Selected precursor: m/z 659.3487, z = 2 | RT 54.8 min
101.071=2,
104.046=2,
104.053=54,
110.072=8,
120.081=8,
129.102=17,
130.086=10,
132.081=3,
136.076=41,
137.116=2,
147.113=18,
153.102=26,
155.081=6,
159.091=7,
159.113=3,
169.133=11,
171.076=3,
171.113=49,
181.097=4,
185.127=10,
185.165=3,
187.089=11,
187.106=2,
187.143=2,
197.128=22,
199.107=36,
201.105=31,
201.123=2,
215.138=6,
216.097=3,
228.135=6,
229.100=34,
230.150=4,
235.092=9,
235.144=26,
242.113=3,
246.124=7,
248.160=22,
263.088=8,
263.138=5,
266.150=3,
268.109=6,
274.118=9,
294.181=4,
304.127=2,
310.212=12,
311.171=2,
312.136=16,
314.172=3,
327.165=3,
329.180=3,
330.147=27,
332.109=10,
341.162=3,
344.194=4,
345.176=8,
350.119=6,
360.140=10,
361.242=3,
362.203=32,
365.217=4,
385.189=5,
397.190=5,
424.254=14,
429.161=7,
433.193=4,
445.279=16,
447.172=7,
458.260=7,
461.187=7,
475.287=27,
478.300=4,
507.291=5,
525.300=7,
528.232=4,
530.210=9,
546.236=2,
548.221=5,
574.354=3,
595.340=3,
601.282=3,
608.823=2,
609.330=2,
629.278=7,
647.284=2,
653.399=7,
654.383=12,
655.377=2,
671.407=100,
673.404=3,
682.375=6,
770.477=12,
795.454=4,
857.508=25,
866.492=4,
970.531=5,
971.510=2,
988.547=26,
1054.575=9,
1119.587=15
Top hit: TPMMSVPVLNTK (0.99)
PTMs: none | Elemental formula: C57H100N14O17S2 | Calculated mass: 1316.6832 Da | Precursor mass error: -0.3 ppm | Share of listed intensity explained: 72% | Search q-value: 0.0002 | Source protein: DNA-directed RNA polymerase I subunit RPA1 (POLR1A, O95602) | Protein positions: 1261-1272 | Neutral mass: 1316.683 Da
Explained peaks: 104.05 Imm-M; 129.10 y1-H2O; 130.09 y1-NH3; 147.11 y1; 159.11 int. SV-CO; 169.13 int. VP-CO; 171.11 a2; 181.10 b2-H2O; 187.11 int. SV; 197.13 int. VP; 199.11 b2; 201.11 int. PM-CO; 216.10 int. NT; 228.14 int. LN; 229.10 int. PM; 230.15 y2-H2O; 235.09 int. MM-CO; 248.16 y2; 263.09 int. MM; 310.21 int. PVL; 311.17 int. LNT-H2O; 312.14 b3-H2O; 329.18 int. LNT; 330.15 b3; 332.11 int. MMS-H2O; 344.19 y3-H2O; 345.18 y3-NH3; 350.12 int. MMS; 360.14 int. PMM; 362.20 y3; 424.25 int. PVLN; 433.19 a4; 447.17 int. PMMS; 458.26 y4-NH3; 461.19 b4; 475.29 y4; 525.30 int. PVLNT; 530.21 b5-H2O; 546.24 int. PMMSV; 548.22 b5; 574.35 y5; 608.82 y11++; 609.33 y11++ isotope; 629.28 b6-H2O; 647.28 b6; 653.40 y6-H2O; 654.38 y6-NH3; 671.41 y6; 770.48 y7; 857.51 y8; 970.53 y9-H2O; 988.55 y9; 1119.59 y10

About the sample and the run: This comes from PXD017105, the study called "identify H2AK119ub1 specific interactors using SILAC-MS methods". organism=Homo sapiens. Recorded for this sample: strain: HEK293T; material: nuclear extract pull-down; extract: mononucleosome pull-down, in-gel digest; bait: H2AK119ub1 mononucleosome and unmodified H2A mononucleosome mixed. Protein digestion was performed with trypsin. Acquired on Q Exactive with HCD.